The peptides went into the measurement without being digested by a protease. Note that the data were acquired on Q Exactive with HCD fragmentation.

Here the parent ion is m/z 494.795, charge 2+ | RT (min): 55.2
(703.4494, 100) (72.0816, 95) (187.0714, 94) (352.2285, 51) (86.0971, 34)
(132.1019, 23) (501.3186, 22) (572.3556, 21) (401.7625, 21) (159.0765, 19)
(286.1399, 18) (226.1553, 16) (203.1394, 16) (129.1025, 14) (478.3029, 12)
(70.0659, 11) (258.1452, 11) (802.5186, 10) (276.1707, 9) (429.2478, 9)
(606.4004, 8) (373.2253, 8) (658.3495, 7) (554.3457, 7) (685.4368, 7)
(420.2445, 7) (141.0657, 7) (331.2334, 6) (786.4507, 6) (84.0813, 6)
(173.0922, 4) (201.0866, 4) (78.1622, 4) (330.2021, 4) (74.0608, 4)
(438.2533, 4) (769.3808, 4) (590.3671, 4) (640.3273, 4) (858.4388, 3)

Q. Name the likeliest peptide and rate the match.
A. GEVPKFKAL, 0.99

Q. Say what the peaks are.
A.
| m/z | ion |
|---|---|
| 132.1019 | y1 |
| 203.1394 | y2 |
| 331.2334 | y3 |
| 478.3029 | y4 |
| 606.4004 | y5 |
| 703.4494 | y6 |
| 352.2285 | y6(2+) |
| 802.5186 | y7 |
| 401.7625 | y7(2+) |
| 187.0714 | b2 |
| 286.1399 | b3 |
| 658.3495 | b6 |
| 786.4507 | b7 |
| 429.2478 | b8(2+) |
| 420.2445 | b8-H2O(2+) |
| 159.0765 | a2 |
| 258.1452 | a3 |
| 226.1553 | int PK |
| 276.1707 | int KF |
| 373.2253 | int PKF |
| 501.3186 | int PKFK |
| 572.3556 | int PKFKA |
| 70.0659 | immonium P |
| 72.0816 | immonium V |
| 84.0813 | immonium K-NH3 |
| 86.0971 | immonium L/I |

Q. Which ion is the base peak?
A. m/z 703.4494 corresponds to y6, i.e. the last 6 residues (PKFKAL), charge 1+.

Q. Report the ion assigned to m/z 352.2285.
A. The peak at m/z 352.2285 belongs to y6(2+), i.e. the last 6 residues (PKFKAL), charge 2+.

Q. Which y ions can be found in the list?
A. y1, y2, y3, y4, y5, y6 and y7.

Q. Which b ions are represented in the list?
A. b2, b3, b6, b7 and b8.